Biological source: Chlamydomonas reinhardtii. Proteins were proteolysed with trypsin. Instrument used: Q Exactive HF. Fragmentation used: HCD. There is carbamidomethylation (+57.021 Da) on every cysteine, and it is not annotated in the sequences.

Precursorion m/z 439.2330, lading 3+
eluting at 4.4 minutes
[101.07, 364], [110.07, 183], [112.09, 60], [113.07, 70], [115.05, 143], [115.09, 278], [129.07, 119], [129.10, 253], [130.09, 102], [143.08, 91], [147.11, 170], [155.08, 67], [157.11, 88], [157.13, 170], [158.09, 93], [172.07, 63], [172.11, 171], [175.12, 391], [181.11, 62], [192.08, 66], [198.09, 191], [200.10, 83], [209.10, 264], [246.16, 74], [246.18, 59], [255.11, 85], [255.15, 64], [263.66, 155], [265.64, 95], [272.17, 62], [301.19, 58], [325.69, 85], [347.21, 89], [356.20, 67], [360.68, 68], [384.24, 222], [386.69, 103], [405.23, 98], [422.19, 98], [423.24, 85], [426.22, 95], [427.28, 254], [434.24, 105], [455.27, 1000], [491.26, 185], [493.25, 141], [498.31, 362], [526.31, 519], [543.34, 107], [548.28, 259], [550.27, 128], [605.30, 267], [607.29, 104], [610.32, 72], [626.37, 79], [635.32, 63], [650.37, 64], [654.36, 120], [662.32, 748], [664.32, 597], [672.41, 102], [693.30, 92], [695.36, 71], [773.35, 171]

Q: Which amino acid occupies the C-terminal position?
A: The residue is arginine (R).

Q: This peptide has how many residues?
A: 15 amino acid residues.

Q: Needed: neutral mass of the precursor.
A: The expression (m/z − 1.00728) × 3 evaluates to 1314.677 Da.

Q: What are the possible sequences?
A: RGVAAAQGGGGSTAR [99%]

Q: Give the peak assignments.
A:
101.07 Q immonium
112.09 R-NH3 immonium
115.05 int GG
115.09 int AA-CO
143.08 int AA
157.11 y1-H2O
158.09 y1-NH3
172.07 int GGG
172.11 int AQ-CO
175.12 y1
200.10 int AQ
246.16 y2
255.15 b6-NH3^2
263.66 b6^2
265.64 y6-H2O^2
347.21 y3
356.20 b8^2
384.24 b4
386.69 y9-H2O^2
427.28 a5
434.24 y4
455.27 b5
491.26 y5
498.31 a6
526.31 b6
548.28 y6
605.30 y7
626.37 a7
654.36 b7
662.32 y8
773.35 y9-NH3

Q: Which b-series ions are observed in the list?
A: b4, b5, b6, b7 and b8.

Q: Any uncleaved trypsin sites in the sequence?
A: missed=1; after R1.